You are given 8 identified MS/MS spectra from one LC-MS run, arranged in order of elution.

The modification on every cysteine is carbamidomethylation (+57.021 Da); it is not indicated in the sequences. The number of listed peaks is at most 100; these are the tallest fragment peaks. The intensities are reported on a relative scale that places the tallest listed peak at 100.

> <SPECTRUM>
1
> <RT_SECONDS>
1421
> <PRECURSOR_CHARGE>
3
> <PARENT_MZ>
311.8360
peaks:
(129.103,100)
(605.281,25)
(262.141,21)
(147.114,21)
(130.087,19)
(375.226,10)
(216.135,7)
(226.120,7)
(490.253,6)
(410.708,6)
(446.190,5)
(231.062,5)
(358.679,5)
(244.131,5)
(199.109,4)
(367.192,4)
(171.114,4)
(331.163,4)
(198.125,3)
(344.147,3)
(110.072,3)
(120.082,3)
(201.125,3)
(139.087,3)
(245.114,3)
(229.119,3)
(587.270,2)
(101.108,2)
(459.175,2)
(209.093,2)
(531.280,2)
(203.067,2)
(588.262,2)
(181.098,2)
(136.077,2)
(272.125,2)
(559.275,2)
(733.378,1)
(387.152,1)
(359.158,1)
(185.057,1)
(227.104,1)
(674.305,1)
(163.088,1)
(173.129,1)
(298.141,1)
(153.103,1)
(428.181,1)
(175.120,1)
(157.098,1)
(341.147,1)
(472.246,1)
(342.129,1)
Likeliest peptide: LSKDDLDK
Chance of being right: 0.99
Molecular formula: C39H68N10O16
Species: Candida albicans
Residues the ladder does not order: none
Labelled peaks: y1-H2O 129.103 | y5 605.281 | y2 262.141 | y1 147.114 | y1-NH3 130.087 | y3 375.226 | SK internal 216.135 | y4 490.253 | y7++ 410.708 | SKDD internal 446.190 | DD internal 231.062 | y6-NH3++ 358.679 | y2-H2O 244.131 | y6++ 367.192 | SKD internal 331.163 | SK-H2O internal 198.125 | DDL internal 344.147 | b2 201.125 | y2-NH3 245.114 | DL internal 229.119 | y5-H2O 587.270 | immonium K 101.108 | DDLD internal 459.175 | a5 531.280 | DD-CO internal 203.067 | b5 559.275 | y6 733.378 | KDD internal 359.158 | a2 173.129 | y4-H2O 472.246

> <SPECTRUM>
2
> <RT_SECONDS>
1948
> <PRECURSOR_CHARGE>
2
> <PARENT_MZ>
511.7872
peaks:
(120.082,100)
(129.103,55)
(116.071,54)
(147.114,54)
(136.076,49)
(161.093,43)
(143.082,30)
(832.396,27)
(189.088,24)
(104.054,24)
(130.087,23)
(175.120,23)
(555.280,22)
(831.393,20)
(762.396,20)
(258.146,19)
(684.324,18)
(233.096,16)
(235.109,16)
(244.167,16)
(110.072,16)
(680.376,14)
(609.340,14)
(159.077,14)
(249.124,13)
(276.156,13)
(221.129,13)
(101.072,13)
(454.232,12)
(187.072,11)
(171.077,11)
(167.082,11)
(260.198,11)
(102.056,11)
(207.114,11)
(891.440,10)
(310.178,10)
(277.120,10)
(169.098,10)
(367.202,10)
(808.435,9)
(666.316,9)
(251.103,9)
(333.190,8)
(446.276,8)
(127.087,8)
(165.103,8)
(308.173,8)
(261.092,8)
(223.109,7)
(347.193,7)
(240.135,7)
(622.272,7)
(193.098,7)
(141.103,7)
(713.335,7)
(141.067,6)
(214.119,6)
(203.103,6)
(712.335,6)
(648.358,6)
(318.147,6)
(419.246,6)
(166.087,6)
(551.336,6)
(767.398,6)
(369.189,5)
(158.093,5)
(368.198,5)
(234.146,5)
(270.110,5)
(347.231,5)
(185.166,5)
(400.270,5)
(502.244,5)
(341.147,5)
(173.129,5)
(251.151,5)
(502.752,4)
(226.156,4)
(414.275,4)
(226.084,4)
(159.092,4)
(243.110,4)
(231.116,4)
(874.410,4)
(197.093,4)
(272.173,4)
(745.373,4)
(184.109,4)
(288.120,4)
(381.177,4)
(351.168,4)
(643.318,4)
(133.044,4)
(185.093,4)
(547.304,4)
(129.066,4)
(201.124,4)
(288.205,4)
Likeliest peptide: GETAIHGLPK
Chance of being right: 0.90
Molecular formula: C45H75N13O14
Species: Candida albicans
Residues the ladder does not order: G1-E2, A4-I5, G7-L8
Labelled peaks: y1-H2O 129.103 | y1 147.114 | y1-NH3 130.087 | y2 244.167 | immonium H 110.072 | a2 159.077 | b5-H2O 454.232 | b2 187.072 | immonium E 102.056 | y5 551.336 | b3-H2O 270.110 | b4-H2O 341.147 | y2-H2O 226.156 | y4 414.275 | b3 288.120
Likely also present: STFETSGYK (2+), giving b2 189.088 | y2 310.178 | y3 367.202 | y5 555.280 | y6 684.324 | y7 831.393

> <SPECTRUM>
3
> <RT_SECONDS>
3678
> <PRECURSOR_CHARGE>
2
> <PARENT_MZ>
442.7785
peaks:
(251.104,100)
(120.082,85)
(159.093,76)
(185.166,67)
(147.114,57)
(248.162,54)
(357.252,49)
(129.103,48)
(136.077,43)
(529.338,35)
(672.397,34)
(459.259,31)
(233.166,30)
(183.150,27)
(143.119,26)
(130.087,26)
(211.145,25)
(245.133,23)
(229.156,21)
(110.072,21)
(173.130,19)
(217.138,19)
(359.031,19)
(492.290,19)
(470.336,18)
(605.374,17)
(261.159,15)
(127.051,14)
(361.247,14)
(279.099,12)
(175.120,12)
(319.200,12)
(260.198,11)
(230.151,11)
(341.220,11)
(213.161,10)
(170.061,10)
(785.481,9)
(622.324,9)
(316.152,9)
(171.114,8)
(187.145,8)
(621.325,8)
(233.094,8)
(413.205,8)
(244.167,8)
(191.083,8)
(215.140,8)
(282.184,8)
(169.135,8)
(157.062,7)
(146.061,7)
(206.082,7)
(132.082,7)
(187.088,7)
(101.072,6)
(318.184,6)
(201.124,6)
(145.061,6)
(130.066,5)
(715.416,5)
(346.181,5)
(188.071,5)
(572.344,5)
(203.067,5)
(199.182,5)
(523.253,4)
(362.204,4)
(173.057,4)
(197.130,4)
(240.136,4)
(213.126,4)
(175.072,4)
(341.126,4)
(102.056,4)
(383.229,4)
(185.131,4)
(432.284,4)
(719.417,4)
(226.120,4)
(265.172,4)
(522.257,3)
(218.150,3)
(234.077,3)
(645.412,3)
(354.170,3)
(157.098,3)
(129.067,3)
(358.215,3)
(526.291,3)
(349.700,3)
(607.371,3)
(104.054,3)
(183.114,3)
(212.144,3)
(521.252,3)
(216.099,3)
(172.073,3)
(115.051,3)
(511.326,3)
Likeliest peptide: VISDLPIK
Chance of being right: 0.99
Molecular formula: C41H73N9O12
Species: Candida albicans
Residues the ladder does not order: S3-D4
Labelled peaks: a2 185.166 | y1 147.114 | y3 357.252 | y1-H2O 129.103 | y6 672.397 | y1-NH3 130.087 | y4 470.336 | y2 260.198 | b2 213.161 | y7 785.481 | ISD internal 316.152 | SDLP internal 413.205 | b3-H2O 282.184

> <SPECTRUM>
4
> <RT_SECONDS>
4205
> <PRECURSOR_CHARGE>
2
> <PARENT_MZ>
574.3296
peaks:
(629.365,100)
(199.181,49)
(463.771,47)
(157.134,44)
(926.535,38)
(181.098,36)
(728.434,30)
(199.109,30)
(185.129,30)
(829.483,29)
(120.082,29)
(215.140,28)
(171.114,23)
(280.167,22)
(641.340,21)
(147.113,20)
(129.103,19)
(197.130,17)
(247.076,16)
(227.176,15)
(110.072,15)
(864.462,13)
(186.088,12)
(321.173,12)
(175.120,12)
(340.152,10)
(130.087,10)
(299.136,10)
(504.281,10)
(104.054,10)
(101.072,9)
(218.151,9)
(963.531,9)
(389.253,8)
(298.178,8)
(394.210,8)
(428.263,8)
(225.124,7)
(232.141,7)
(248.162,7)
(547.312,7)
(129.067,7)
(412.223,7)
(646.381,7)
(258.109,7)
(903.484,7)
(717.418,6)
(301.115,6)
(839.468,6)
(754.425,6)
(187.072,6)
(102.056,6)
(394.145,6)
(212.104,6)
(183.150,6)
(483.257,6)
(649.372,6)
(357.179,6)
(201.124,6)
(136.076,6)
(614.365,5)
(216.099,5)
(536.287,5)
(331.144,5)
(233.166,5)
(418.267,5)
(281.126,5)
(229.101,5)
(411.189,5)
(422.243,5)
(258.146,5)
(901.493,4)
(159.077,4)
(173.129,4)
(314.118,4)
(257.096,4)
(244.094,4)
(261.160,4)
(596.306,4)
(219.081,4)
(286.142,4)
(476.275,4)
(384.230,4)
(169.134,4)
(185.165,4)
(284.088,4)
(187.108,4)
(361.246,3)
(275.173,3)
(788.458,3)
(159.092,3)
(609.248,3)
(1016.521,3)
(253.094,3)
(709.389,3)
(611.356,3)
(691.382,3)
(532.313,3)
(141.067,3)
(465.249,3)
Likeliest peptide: AIVSQLNFQK
Chance of being right: 0.99
Molecular formula: C52H86N14O15
Species: Candida albicans
Residues the ladder does not order: A1-I2, S4-Q5
Labelled peaks: a2 157.134 | b2 185.129 | immonium F 120.082 | y1 147.113 | y1-H2O 129.103 | y7 864.462 | y1-NH3 130.087 | immonium Q 101.072 | y8 963.531 | y5 649.372 | y4 536.287 | y3 422.243 | y2-NH3 258.146 | y2 275.173 | b7-NH3 709.389
Likely also present: MDFIHDTIR (2+), giving y1 175.120 | b2 247.076 | y3 389.253 | b3 394.145 | y4 504.281 | y5 641.340 | y6 754.425 | y7 901.493 | y8 1016.521

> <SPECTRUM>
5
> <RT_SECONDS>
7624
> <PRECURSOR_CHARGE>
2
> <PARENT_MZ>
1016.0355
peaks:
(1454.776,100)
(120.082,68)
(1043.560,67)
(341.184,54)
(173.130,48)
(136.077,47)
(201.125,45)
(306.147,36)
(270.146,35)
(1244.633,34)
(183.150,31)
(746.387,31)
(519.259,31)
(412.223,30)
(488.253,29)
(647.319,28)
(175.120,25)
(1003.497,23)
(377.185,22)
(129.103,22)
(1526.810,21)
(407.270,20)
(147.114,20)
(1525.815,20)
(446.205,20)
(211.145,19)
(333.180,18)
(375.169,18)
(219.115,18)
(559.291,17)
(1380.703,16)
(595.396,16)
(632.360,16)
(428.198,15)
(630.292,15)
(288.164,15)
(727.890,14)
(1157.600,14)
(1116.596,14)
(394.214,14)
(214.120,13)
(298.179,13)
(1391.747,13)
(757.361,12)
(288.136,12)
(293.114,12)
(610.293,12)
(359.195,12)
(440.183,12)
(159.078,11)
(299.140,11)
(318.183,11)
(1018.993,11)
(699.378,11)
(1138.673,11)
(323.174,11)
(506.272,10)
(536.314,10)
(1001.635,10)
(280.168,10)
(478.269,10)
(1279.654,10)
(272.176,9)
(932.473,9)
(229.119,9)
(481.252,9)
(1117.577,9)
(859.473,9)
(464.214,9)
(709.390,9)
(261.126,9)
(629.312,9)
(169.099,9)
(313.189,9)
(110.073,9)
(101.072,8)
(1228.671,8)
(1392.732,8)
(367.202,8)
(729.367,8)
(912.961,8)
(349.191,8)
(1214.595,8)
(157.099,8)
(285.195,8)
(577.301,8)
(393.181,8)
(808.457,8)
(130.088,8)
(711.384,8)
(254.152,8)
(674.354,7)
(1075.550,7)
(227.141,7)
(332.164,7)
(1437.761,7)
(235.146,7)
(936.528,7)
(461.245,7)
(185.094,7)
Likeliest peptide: SISAFAPISNPSIVQWGEK
Chance of being right: 0.99
Molecular formula: C93H143N23O28
Species: Candida albicans
Residues the ladder does not order: S1-I2, S3-A4, P11-S12, G17-E18
Labelled peaks: y13 1454.776 | immonium F 120.082 | y9 1043.560 | b4-H2O 341.184 | a2 173.130 | b2 201.125 | SAF internal 306.147 | b3-H2O 270.146 | y11 1244.633 | PI-CO internal 183.150 | y6 746.387 | y4 519.259 | PISN internal 412.223 | b5-H2O 488.253 | y5 647.319 | SAFA internal 377.185 | y1-H2O 129.103 | y14 isotope 1526.810 | y1 147.114 | y14 1525.815 | PI internal 211.145 | y3 333.180 | AF internal 219.115 | b6-H2O 559.291 | y5-NH3 630.292 | y13++ 727.890 | y10 1157.600 | PIS internal 298.179 | SAF-H2O internal 288.136 | b4 359.195 | SA internal 159.078 | PIS-H2O internal 280.168 | y7 859.473 | y5-H2O 629.312 | AP internal 169.099 | immonium Q 101.072 | y6-NH3 729.367 | PS-CO internal 157.099 | b6 577.301 | y1-NH3 130.088 | PSIVQW internal 711.384 | b7 674.354 | PS internal 185.094
Likely also present: LDEAGYTYIANADWSALR (2+), giving y1 175.120 | b2 229.119 | y5 632.360 | y9 1003.497 | y11 1279.654 | y12 1380.703

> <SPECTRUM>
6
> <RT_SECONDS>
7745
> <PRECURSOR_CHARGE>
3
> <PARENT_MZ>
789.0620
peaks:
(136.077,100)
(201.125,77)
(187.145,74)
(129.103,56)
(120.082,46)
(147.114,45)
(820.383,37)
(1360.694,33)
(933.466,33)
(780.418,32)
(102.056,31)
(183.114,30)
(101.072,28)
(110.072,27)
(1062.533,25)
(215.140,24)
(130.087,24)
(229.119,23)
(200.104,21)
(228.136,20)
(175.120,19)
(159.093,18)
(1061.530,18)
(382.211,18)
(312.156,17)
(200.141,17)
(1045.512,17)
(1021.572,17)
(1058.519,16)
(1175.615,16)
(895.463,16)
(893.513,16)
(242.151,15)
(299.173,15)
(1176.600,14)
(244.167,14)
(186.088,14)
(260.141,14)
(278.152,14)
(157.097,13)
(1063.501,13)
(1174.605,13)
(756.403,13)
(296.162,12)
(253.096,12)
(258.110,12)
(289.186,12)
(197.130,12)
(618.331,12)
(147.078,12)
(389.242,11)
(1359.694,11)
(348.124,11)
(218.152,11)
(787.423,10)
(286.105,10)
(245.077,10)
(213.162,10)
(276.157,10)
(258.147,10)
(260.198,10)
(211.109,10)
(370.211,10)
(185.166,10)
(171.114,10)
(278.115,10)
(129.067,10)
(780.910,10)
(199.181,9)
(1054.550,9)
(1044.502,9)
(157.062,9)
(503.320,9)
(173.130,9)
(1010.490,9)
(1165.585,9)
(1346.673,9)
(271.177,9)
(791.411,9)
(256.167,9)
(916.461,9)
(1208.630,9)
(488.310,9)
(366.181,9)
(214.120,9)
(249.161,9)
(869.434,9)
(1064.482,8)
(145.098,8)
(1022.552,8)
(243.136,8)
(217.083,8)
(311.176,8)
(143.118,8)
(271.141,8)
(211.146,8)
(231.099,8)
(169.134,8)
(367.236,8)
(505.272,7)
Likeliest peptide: EVTEQEIHDIIYNDYTIAAK
Chance of being right: 0.90
Molecular formula: C105H161N25O37
Species: Candida albicans
Residues the ladder does not order: E1-V2, T3-I11, N13-Y15, T16-I17
Labelled peaks: immonium Y 136.077 | a2 201.125 | y1-H2O 129.103 | y1 147.114 | a1 102.056 | immonium Q 101.072 | immonium H 110.072 | y1-NH3 130.087 | b2 229.119 | b3-H2O 312.156 | y2-H2O 200.141 | y9 1058.519 | y8 895.463 | y3 289.186 | y2 218.152 | b2-H2O 211.109 | y5 503.320 | y3-H2O 271.177 | IAA internal 256.167 | IHD internal 366.181 | y3++ 145.098

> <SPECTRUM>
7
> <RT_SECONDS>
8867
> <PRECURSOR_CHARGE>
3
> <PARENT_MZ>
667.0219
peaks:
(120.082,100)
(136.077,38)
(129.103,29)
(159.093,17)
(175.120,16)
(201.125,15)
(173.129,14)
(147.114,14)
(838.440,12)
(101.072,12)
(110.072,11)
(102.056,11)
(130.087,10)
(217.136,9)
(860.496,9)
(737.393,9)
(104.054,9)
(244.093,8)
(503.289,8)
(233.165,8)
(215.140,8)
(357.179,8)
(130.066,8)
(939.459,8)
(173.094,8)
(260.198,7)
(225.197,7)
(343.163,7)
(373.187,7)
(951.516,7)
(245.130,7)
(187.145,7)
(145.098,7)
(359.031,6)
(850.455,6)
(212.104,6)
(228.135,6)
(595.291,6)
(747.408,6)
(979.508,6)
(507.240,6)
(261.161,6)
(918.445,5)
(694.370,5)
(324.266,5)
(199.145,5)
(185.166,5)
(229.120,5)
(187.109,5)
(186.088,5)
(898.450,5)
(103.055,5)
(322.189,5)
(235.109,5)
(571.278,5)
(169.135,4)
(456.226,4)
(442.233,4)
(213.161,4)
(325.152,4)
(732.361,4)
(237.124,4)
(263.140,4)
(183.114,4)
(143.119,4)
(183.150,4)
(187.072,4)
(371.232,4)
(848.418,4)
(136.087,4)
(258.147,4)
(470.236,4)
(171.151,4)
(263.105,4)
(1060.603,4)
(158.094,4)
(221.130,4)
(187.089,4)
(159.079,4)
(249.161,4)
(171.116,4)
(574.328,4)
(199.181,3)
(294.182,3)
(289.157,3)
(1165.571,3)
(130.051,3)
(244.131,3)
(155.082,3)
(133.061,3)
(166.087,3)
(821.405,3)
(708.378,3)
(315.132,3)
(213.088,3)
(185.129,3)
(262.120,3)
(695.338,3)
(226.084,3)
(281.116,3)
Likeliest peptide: SLKEFENSLLTYANELK
Chance of being right: 0.99
Molecular formula: C90H143N21O30
Species: Candida albicans
Residues the ladder does not order: S1-L2, K3-N7, S8-L9, N14-E15
Labelled peaks: immonium F 120.082 | immonium Y 136.077 | y1-H2O 129.103 | b2 201.125 | a2 173.129 | y1 147.114 | y7 838.440 | immonium E 102.056 | y1-NH3 130.087 | y6 737.393 | y4 503.289 | NEL internal 357.179 | y2 260.198 | y8 951.516 | b16-NH3++ 918.445 | b2-H2O 183.114 | y3-H2O 371.232 | b7 848.418 | y5 574.328 | y7-NH3 821.405 | ANE internal 315.132

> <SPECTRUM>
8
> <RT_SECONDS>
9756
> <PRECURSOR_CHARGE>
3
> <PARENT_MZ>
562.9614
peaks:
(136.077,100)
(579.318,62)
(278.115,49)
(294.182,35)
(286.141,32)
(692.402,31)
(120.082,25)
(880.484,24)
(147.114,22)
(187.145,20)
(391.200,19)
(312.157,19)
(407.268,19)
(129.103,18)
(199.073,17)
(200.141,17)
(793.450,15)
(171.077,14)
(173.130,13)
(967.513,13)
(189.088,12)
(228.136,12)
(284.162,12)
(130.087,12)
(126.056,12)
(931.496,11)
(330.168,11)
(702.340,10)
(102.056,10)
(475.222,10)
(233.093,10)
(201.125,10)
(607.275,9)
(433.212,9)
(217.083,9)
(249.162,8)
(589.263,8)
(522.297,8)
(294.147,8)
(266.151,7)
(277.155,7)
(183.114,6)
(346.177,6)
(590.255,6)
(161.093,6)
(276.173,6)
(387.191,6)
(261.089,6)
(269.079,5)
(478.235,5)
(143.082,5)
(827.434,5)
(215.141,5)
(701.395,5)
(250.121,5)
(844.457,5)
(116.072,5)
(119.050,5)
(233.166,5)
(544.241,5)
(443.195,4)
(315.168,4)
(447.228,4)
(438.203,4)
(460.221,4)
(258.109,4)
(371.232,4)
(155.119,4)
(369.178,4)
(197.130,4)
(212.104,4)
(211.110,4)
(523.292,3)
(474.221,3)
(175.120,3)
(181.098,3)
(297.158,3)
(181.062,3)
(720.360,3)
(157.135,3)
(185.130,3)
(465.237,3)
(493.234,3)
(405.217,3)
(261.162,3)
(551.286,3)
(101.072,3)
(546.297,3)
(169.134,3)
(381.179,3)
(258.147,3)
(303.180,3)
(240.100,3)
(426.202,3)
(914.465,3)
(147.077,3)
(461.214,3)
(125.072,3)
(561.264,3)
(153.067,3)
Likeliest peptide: ESIYNLSSTIGDLFK
Chance of being right: 0.99
Molecular formula: C76H119N17O26
Species: Candida albicans
Residues the ladder does not order: E1-S2
Labelled peaks: immonium Y 136.077 | y5 579.318 | YN internal 278.115 | y2 294.182 | IGD internal 286.141 | y6 692.402 | immonium F 120.082 | y8 880.484 | y1 147.114 | TI-CO internal 187.145 | IYN internal 391.200 | b3-H2O 312.157 | y3 407.268 | y1-H2O 129.103 | b2-H2O 199.073 | NL-CO internal 200.141 | y7 793.450 | SI-CO internal 173.130 | y9 967.513 | a2 189.088 | NL internal 228.136 | y1-NH3 130.087 | b3 330.168 | a1 102.056 | b4-H2O 475.222 | SI internal 201.125 | b5 607.275 | GDLF internal 433.212 | b2 217.083 | b5-H2O 589.263 | y4 522.297 | y2-NH3 277.155 | SI-H2O internal 183.114 | b5-NH3 590.255 | y2-H2O 276.173 | TIGD internal 387.191 | SIYN internal 478.235 | TI internal 215.141 | YN-CO internal 250.121 | LF-CO internal 233.166 | NLS internal 315.168 | TI-H2O internal 197.130 | NLS-H2O internal 297.158 | b6 720.360 | a4 465.237 | b4 493.234 | LF internal 261.162

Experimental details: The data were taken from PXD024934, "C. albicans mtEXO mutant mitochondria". Sample: Candida albicans. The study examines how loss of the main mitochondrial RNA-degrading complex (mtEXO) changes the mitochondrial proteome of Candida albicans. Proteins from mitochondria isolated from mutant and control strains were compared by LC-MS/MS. The sample: material: isolated mitochondria; extract: FASP trypsin digest. Protease used: trypsin. The instrument was LTQ Orbitrap Elite, and the fragmentation method was HCD.